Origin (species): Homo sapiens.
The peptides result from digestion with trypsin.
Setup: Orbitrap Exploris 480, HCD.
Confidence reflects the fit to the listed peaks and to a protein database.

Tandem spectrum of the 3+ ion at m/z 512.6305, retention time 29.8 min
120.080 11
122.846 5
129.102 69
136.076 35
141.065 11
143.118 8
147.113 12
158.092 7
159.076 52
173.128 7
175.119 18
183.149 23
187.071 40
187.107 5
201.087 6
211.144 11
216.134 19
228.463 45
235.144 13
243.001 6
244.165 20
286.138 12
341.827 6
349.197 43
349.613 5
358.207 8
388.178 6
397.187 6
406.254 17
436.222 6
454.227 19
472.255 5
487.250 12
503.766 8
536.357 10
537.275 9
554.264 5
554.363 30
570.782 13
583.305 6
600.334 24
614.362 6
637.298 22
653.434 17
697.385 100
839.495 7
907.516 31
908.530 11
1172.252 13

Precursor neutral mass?
Result 1534.870 Da; calc: (m/z − 1.00728) × 3.

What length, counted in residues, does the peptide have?
Number of residues: 14.

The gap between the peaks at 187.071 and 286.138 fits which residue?
A difference of 99.067 is observed; it matches valine (V), residue mass 99.068.

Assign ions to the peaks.
147.113 [y1+ +K], 244.165 [y2+ +P], 358.207 [y3+ +N], 487.250 [y4+ +E], 600.334 [y5+ +L], 697.385 [y6+ +P], 349.197 [y6++], 907.516 [y8+ +PI], 187.071 [b2+ +DA], 286.138 [b3+ +V], 839.495 [b8+], 129.102 [y1-H2O+], 583.305 [y5-NH3+], 159.076 [a2+], 183.149 [internal-PI-CO], 187.107 [internal-VS], 211.144 [internal-PI], 216.134 [internal-SK], 454.227 [internal-PLEN]

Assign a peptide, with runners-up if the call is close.
1) DAVSKKPIPLENPK: very strong

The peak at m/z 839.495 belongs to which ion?
Peak m/z 839.495 -> b8+: the first 8 residues (DAVSKKPI), charge 1+.